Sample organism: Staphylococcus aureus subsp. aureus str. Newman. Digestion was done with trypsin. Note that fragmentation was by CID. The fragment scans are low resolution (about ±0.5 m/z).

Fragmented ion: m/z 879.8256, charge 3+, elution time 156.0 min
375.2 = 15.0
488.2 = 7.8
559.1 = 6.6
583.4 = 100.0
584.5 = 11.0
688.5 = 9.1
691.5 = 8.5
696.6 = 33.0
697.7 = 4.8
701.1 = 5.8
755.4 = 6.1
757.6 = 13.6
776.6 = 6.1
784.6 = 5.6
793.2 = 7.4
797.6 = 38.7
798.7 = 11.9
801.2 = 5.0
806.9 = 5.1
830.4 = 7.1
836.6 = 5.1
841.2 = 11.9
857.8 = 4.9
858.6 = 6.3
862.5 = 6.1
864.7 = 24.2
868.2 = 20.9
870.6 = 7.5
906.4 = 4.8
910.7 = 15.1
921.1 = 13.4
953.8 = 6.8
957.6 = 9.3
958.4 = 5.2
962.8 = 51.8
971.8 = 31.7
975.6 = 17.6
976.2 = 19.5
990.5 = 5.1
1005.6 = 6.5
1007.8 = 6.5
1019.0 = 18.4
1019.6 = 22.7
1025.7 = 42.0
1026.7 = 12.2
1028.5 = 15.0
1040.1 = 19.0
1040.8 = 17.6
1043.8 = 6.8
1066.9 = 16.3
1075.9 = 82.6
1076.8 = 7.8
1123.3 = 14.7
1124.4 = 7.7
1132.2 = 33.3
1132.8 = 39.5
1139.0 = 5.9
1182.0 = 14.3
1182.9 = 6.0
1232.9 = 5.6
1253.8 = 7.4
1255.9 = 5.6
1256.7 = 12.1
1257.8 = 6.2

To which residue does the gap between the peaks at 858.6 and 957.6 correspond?
A gap of 99.0 fits valine (V), residue mass 99.1.

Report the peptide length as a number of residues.
It contains 24 residues.

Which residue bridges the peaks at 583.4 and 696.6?
A residue mass of 113.1, that of leucine or isoleucine (L/I), matches the observed gap of 113.2.

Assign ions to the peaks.
375.2 (b3) | 488.2 (b4) | 583.4 (y5) | 584.5 (y5 isotope) | 691.5 (y12^2) | 696.6 (y6) | 697.7 (y6 isotope) | 757.6 (b14^2) | 776.6 (y14^2) | 797.6 (y7) | 798.7 (y7 isotope) | 830.4 (a8) | 841.2 (y15^2) | 858.6 (b8) | 864.7 (b16^2) | 910.7 (y8) | 921.1 (b17^2) | 957.6 (b9) | 962.8 (b18-H2O^2) | 971.8 (b18^2) | 975.6 (y18^2) | 1007.8 (y9-H2O) | 1025.7 (y9) | 1026.7 (y9 isotope) | 1028.5 (b19^2) | 1040.1 (y19^2) | 1066.9 (y20-H2O^2) | 1075.9 (y20^2) | 1123.3 (y21-H2O^2) | 1132.2 (y21^2) | 1182.0 (y22^2) | 1253.8 (y11) | 1256.7 (b12) | 1257.8 (b12 isotope)

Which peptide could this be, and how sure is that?
C[Carbamidomethyl]DVIAEGIVEAVKEVDLTLPLVVR (very high, 99%)

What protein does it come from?
Succinate--CoA ligase [ADP-forming] subunit beta (sucC, A6QGE5), residues 325 to 348.